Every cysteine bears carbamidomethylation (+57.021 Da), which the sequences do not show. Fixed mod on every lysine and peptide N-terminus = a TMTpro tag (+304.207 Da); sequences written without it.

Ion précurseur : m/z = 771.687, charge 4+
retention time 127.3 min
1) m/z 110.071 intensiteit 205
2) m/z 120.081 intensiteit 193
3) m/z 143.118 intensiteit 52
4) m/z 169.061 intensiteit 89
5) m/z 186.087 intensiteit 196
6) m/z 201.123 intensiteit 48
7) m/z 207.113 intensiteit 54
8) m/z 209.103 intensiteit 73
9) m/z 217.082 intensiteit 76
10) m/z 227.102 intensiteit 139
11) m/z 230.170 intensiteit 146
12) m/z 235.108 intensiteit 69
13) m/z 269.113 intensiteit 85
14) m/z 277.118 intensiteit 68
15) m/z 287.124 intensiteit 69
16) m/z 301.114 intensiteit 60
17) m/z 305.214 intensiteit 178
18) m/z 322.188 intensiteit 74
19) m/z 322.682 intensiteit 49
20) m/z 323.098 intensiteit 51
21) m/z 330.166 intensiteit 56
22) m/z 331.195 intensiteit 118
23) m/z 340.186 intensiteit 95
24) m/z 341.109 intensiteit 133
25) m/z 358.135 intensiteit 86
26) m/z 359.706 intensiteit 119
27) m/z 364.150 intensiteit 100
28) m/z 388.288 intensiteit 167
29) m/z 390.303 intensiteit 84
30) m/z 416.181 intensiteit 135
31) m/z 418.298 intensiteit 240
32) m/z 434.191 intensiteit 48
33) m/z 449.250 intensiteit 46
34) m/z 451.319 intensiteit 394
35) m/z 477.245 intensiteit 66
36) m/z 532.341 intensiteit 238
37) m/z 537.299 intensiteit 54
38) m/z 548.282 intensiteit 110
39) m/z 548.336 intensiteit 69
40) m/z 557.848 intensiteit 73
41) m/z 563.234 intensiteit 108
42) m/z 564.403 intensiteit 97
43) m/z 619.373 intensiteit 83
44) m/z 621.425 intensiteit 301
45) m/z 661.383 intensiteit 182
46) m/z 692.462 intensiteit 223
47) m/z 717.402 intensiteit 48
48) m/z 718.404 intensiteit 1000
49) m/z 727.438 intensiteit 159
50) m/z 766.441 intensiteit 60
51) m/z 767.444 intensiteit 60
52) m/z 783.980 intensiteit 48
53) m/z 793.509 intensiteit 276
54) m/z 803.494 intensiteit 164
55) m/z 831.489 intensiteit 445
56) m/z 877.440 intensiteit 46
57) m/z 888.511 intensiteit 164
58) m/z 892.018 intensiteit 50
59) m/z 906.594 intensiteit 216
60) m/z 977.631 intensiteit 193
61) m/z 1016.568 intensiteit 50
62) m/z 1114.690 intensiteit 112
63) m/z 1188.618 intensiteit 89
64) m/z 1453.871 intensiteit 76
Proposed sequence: INEGIGQGDLSELPELHALTAGLK
P(correct): 0.99
Also possible: none in contention
Modified residues: only the fixed ones | Monoisotopic mass: 3082.7160 Da | Share of listed intensity explained: 73% | Bonds covered: 19 of 23 | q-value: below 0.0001 | Protein: Peroxisomal acyl-coenzyme A oxidase 1 (ACOX1, Q15067) | Protein's organism: Homo sapiens | Observed mass: 3082.719 Da | Residues the ladder does not order: G8-D9, S11-E12, P14-L16
Peak identities:
y1 451.32
y2 564.40
y3 621.43
y4 692.46
y5 793.51
y6 906.59
y7 977.63
y8 1114.69
y8^2 557.85
y11 1453.87
y11^2 727.44
y12^2 783.98
y14^2 892.02
b1 418.30
b2 532.34
b3 661.38
b4 718.40
b5 831.49
b6 888.51
b7 1016.57
b9 1188.62
a1 390.30
a5 803.49
internal GQ 186.09
internal LS 201.12
internal HA 209.10
internal SE 217.08
internal PE 227.10
internal NEG 301.11
internal LHA 322.19
internal LSE 330.17
internal ELP 340.19
internal GQGD 358.14
internal PELH 477.25
internal PELHA 548.28
H immonium 110.07
intact tag 305.21

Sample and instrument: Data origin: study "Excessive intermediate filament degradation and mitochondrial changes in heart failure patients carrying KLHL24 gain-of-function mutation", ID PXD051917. The specimen is from Homo sapiens. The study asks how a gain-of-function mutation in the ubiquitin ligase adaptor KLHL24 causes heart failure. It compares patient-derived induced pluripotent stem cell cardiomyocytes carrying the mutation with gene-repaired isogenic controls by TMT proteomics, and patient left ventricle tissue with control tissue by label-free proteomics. The digestion used trypsin. The peptide ions were fragmented by HCD; the mass spectrometer was Orbitrap Exploris 480.